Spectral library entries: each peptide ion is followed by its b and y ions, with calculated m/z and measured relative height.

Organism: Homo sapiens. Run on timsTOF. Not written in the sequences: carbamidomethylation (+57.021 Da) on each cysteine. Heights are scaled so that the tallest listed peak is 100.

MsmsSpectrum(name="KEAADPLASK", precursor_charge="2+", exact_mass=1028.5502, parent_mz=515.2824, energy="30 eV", peakList={
    234.1448: (25, "y2"),
    418.2660: (23, "y4"),
    515.2460: (78, "b5"),
    515.3188: (100, "y5"),
    612.2988: (37, "b6"),
    630.3457: (77, "y6"),
    701.3828: (41, "y7"),
    725.3828: (18, "b7"),
    772.4199: (89, "y8"),
    796.4199: (31, "b8"),
    883.4520: (24, "b9"),
    901.4625: (52, "y9")
})

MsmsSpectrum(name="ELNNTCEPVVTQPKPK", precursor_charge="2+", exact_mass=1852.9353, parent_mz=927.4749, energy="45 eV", peakList={
    372.2605: (61, "y3"),
    469.3133: (100, "y4"),
    471.2198: (30, "b4"),
    572.2675: (58, "b5"),
    597.3719: (23, "y5"),
    698.4196: (39, "y6"),
    732.2981: (66, "b6"),
    797.4880: (41, "y7"),
    861.3407: (58, "b7"),
    993.6091: (60, "y9"),
    1057.4619: (46, "b9"),
    1156.5303: (7, "b10"),
    1282.6824: (46, "y11"),
    1383.7301: (15, "y12")
})

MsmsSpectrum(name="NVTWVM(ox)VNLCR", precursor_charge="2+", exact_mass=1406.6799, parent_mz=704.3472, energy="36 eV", peakList={
    501.2456: (70, "b4"),
    562.2766: (19, "y4"),
    600.3140: (79, "b5"),
    661.3450: (51, "y5"),
    808.3804: (100, "y6"),
    846.4178: (48, "b7"),
    907.4488: (58, "y7"),
    1093.5281: (35, "y8"),
    1194.5758: (52, "y9")
})

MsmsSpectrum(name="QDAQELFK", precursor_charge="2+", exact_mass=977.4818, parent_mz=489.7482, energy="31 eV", peakList={
    294.1812: (69, "y2"),
    315.1299: (100, "b3"),
    407.2653: (42, "y3"),
    536.3079: (60, "y4"),
    572.2311: (37, "b5"),
    664.3665: (49, "y5"),
    735.4036: (43, "y6"),
    850.4305: (29, "y7")
})

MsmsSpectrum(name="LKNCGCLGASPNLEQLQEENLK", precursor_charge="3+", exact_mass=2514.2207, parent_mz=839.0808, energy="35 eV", peakList={
    260.1969: (28, "y2"),
    356.2292: (31, "b3"),
    374.2398: (34, "y3"),
    516.2599: (6, "b4"),
    531.2469: (48, "b10(2+)"),
    565.7880: (5, "y9(2+)"),
    632.3250: (54, "y5"),
    636.7948: (30, "b12(2+)"),
    679.3515: (61, "y11(2+)"),
    693.3369: (35, "b13(2+)"),
    727.8779: (100, "y12(2+)"),
    733.3120: (12, "b6"),
    757.8582: (56, "b14(2+)"),
    760.3835: (89, "y6"),
    771.3939: (47, "y13(2+)"),
    806.9125: (29, "y14(2+)"),
    821.8875: (51, "b15(2+)"),
    846.3961: (55, "b7"),
    873.4677: (34, "y7"),
    878.4294: (64, "b16(2+)"),
    891.9653: (36, "y16(2+)"),
    903.4175: (67, "b8"),
    942.4587: (39, "b17(2+)"),
    974.4547: (48, "b9"),
    1001.5262: (38, "y8"),
    1006.9800: (7, "b18(2+)"),
    1061.4867: (16, "b10"),
    1071.5013: (44, "b19(2+)"),
    1080.5066: (28, "y19(2+)"),
    1128.5228: (70, "b20(2+)"),
    1130.5688: (57, "y9"),
    1201.5756: (44, "y21(2+)"),
    1243.6528: (48, "y10"),
    1357.6958: (5, "y11"),
    1514.7090: (12, "b14")
})

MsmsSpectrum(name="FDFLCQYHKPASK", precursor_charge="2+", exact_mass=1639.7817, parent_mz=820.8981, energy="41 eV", peakList={
    263.1026: (68, "b2"),
    305.1819: (31, "y3"),
    402.2347: (100, "y4"),
    410.1711: (28, "b3"),
    523.2551: (36, "b4"),
    530.3297: (58, "y5"),
    667.3886: (52, "y6"),
    683.2858: (24, "b5"),
    830.4519: (33, "y7"),
    958.5105: (28, "y8"),
    1111.4666: (5, "b8"),
    1118.5411: (46, "y9"),
    1231.6252: (31, "y10"),
    1239.5615: (17, "b9")
})

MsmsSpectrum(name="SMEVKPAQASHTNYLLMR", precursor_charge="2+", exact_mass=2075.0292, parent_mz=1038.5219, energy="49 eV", peakList={
    306.1594: (47, "y2"),
    348.1224: (66, "b3"),
    447.1908: (100, "b4"),
    532.3276: (95, "y4"),
    575.2858: (83, "b5"),
    1029.5034: (80, "b10")
})

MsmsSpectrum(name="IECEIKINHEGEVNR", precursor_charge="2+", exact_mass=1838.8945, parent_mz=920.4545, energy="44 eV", peakList={
    403.1646: (32, "b3"),
    517.2729: (100, "y4"),
    532.2072: (46, "b4"),
    574.2944: (17, "y5"),
    703.3369: (100, "y6"),
    840.3959: (38, "y7"),
    886.4703: (76, "b7"),
    954.4388: (68, "y8"),
    1067.5228: (41, "y9")
})

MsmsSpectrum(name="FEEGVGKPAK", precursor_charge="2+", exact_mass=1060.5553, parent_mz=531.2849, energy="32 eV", peakList={
    277.1183: (100, "b2"),
    315.2027: (86, "y3"),
    406.1609: (50, "b3"),
    443.2976: (67, "y4"),
    500.3191: (77, "y5"),
    562.2507: (51, "b5"),
    599.3875: (66, "y6"),
    619.2722: (20, "b6"),
    656.4090: (53, "y7"),
    785.4516: (46, "y8"),
    914.4942: (46, "y9"),
    915.4570: (9, "b9")
})